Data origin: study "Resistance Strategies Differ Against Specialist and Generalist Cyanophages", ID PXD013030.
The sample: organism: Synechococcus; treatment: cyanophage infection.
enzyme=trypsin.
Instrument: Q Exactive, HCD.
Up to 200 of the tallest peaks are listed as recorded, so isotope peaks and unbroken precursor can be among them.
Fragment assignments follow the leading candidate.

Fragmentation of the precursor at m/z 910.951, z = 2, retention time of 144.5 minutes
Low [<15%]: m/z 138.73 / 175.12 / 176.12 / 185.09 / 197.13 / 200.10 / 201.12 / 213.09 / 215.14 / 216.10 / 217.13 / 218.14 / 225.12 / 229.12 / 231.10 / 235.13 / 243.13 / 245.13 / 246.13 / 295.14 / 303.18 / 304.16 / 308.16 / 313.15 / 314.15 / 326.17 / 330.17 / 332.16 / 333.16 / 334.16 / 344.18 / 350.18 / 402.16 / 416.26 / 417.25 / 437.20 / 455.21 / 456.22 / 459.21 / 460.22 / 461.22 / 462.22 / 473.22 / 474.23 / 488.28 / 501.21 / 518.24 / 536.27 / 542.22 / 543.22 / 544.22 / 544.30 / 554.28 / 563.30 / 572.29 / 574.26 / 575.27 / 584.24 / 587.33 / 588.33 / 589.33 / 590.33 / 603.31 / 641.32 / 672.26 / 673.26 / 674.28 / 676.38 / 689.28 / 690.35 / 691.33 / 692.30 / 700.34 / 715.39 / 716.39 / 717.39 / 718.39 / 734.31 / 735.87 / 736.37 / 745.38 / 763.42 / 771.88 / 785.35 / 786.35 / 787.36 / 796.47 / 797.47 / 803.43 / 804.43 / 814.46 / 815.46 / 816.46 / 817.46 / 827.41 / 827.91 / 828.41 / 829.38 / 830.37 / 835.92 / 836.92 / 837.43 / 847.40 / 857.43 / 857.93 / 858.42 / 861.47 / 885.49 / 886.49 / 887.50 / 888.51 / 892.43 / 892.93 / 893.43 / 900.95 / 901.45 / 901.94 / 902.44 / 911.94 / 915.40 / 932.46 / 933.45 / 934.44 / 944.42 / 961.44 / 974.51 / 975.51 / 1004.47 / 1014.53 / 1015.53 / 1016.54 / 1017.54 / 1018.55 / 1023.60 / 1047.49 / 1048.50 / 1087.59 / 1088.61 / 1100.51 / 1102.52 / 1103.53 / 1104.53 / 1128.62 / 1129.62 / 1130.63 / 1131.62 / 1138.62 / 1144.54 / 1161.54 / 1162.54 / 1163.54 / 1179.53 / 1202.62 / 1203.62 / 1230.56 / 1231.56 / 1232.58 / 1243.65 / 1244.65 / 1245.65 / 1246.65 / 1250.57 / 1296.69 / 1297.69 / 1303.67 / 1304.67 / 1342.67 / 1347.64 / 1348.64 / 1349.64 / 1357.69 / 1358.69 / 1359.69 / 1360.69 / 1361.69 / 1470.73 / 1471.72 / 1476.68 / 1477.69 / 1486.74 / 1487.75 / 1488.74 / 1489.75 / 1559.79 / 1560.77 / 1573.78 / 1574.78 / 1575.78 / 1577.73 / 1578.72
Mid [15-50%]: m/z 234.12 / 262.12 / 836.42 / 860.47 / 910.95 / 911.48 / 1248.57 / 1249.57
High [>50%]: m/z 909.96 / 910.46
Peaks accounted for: 175.12 y_1 +R, 416.26 y_3 +QI, 563.30 y_4 +M[Oxidation], 676.38 y_5 +L, 763.42 y_6 +S, 860.47 y_7 +P, 974.51 y_8 +N, 1087.59 y_9 +L, 544.30 y_9^2, 1202.62 y_10 +D, 1303.67 y_11 +T, 1360.69 y_12 +G, 1488.74 y_13 +Q, 1559.79 y_14 +A, 262.12 b_2 +[Carbamidomethyl]-GF, 333.16 b_3 +A, 461.22 b_4 +Q, 518.24 b_5 +G, 734.31 b_7 +TD, 847.40 b_8 +L, 961.44 b_9 +N, 796.47 y_7-CH4SO, 1023.60 y_9-CH4SO, 1138.62 y_10-CH4SO, 1296.69 y_12-CH4SO, 1342.67 y_12-H2O, 1470.73 y_13-H2O, 1471.72 y_13-NH3, 735.87 y_13-H2O^2, 771.88 y_14-NH3^2, 501.21 b_5-NH3, 829.38 b_8-H2O, 830.37 b_8-NH3, 944.42 b_9-NH3, 234.12 a_2, 910.95 precursor^2, 330.17 internal TDL, 402.16 internal QGTD, 176.12 y_1 iso1, 235.13 a_2 iso1, 334.16 b_3 iso1, 462.22 b_4 iso1, 736.37 y_13-H2O^2 iso1, 797.47 y_7-CH4SO iso1, 861.47 y_7 iso1, 975.51 y_8 iso1, 1088.61 y_9 iso1, 1203.62 y_10 iso1, 1297.69 y_12-CH4SO iso1, 1304.67 y_11 iso1, 1361.69 y_12 iso1, 1489.75 y_13 iso1
Sequence: [Carbamidomethyl]-GFAQGTDLNPSLM[Oxidation]QIR, probability 70%